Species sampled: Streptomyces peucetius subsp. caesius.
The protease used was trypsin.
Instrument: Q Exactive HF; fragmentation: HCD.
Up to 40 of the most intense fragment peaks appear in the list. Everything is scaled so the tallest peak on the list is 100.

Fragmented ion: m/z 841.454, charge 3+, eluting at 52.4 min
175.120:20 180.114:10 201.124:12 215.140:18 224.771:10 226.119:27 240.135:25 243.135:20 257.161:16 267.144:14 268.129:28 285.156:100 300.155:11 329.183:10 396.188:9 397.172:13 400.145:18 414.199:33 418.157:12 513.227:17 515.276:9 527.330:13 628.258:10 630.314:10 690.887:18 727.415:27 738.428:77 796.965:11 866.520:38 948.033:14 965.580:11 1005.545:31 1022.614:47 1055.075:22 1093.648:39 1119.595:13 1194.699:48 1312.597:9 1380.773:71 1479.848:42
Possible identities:
1. NGLEVDSNTIVWTAGVKPNPALAR | 0.99
Molecular formula: C111H180N32O35; Calculated monoisotopic mass: 2521.3289 Da; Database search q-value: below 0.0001; Protein match: NAD(P)/FAD-dependent oxidoreductase (OGH68_14210, A0ABY6I8F8); Species: Streptomyces peucetius
Explained peaks:
175.120 20 y1
180.114 10 ?
201.124 12 ?
215.140 18 int. TI
224.771 10 ?
226.119 27 ?
240.135 25 ?
243.135 20 int. LE
257.161 16 a3
267.144 14 b3-H2O
268.129 28 b3-NH3
285.156 100 b3
300.155 11 int. GLE
329.183 10 int. NTI
396.188 9 b4-H2O
397.172 13 b4-NH3
400.145 18 ?
414.199 33 b4
418.157 12 int. DSNT
513.227 17 ?
515.276 9 ?
527.330 13 y5
628.258 10 ?
630.314 10 ?
690.887 18 y13²⁺
727.415 27 ?
738.428 77 y7
796.965 11 y15²⁺
866.520 38 y8
948.033 14 y18²⁺
965.580 11 y9
1005.545 31 y19²⁺
1022.614 47 y10
1055.075 22 y20²⁺
1093.648 39 y11
1119.595 13 y21²⁺
1194.699 48 y12
1312.597 9 ?
1380.773 71 y13
1479.848 42 y14